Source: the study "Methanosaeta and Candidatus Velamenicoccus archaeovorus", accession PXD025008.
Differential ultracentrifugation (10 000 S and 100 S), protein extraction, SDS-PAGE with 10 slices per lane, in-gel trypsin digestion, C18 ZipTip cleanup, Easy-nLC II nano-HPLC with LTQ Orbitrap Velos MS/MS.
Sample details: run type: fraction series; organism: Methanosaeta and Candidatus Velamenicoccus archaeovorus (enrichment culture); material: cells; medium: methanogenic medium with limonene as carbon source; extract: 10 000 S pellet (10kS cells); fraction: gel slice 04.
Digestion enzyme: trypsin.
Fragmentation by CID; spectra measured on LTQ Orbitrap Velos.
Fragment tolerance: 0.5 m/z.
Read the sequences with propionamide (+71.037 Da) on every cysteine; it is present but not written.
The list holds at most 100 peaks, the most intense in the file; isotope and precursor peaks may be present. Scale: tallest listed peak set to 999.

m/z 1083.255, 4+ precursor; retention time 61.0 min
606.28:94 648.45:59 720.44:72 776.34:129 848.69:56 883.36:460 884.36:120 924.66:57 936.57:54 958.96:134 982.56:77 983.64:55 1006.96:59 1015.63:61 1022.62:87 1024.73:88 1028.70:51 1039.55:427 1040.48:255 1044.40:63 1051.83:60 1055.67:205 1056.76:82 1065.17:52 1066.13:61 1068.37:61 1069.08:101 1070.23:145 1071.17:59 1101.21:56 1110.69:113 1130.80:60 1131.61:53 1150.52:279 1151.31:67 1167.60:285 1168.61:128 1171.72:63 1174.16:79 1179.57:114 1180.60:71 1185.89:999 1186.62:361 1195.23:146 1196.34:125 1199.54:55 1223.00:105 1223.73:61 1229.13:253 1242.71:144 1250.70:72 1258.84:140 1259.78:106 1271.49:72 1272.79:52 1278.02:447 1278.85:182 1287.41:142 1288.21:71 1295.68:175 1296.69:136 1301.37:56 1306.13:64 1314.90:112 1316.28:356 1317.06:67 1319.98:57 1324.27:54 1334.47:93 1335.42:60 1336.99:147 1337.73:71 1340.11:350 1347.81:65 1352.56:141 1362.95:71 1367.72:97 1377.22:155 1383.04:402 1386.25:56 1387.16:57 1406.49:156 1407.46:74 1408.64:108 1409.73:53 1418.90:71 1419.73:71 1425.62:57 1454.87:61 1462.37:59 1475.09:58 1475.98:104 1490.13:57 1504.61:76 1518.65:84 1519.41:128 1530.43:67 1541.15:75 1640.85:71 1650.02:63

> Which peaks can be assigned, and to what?
606.28 (y5+); 720.44 (y6+); 883.36 (y7+); 982.56 (y8+); 1039.55 (y9+); 1110.69 (y10+); 1167.60 (y11+); 1295.68 (y12+); 1408.64 (y13+); 1185.89 (y32+++); 1278.02 (y34+++); 1340.11 (y36+++); 1383.04 (y37+++); 1406.49 (y38+++); 776.34 (b7+); 1518.65 (b27++); 1352.56 (b37+++); 1150.52 (y11-NH3+); 1316.28 (y24++ or y35+++); 884.36 (y7+ isotope); 983.64 (y8+ isotope); 1040.48 (y9+ isotope); 1168.61 (y11+ isotope); 1296.69 (y12+ isotope); 1409.73 (y13+ isotope)

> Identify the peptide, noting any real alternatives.
IAEADFEPTFNAEYTIHDKNEVSSNVLQGAGVYNSQDTR - 0.99

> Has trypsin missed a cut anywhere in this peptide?
Missed after K19; count 1.

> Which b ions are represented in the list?
b7, b27 and b37.